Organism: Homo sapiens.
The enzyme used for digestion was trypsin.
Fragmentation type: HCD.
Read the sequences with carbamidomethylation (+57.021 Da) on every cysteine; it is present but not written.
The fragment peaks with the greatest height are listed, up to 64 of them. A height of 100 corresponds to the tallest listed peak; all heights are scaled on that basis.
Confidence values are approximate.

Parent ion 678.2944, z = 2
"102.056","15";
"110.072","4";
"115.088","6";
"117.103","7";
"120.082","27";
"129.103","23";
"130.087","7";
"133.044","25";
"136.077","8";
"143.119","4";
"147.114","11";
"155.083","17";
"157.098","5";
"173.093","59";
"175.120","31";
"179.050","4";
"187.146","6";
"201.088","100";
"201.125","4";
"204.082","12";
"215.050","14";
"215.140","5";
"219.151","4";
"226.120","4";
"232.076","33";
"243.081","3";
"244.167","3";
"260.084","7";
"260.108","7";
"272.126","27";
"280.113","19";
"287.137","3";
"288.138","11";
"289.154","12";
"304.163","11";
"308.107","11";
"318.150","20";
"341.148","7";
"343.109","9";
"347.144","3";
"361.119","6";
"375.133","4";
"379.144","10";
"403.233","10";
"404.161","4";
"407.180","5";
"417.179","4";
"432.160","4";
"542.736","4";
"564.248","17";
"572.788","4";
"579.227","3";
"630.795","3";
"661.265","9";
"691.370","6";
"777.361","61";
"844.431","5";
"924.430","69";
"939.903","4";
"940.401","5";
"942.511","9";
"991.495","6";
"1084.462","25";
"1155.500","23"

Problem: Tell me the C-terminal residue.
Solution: Arginine (R).

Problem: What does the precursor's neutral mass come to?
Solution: Computed: 1354.574 Da. Method: (m/z − 1.00728) × 2.

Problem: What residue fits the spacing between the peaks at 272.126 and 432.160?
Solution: The gap equals 160.034 and corresponds to cysteine (C) with carbamidomethylation, which has a residue mass of 160.031.

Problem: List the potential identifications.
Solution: {"AEACFVN[+0.9840]CVER": "firm, 99%"}

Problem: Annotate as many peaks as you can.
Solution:
- Imm-E, 102.056
- Imm-F, 120.082
- Imm-C(cam), 133.044
- a2, 173.093
- y1, 175.120
- b2, 201.088
- int(AC-CO), 204.082
- int(AC), 232.076
- int(CV), 260.108
- b3, 272.126
- int(CF-CO), 280.113
- y2-NH3, 287.137
- y2, 304.163
- int(CF), 308.107
- int(EAC-H2O), 343.109
- int(EAC), 361.119
- int(VN[+0.9840]C), 375.133
- int(ACF), 379.144
- y3, 403.233
- a4, 404.161
- int(CFV), 407.180
- b4, 432.160
- y8^2, 542.736
- b5, 579.227
- y5-NH3, 661.265
- y6, 777.361
- y7, 924.430
- y8, 1084.462
- y9, 1155.500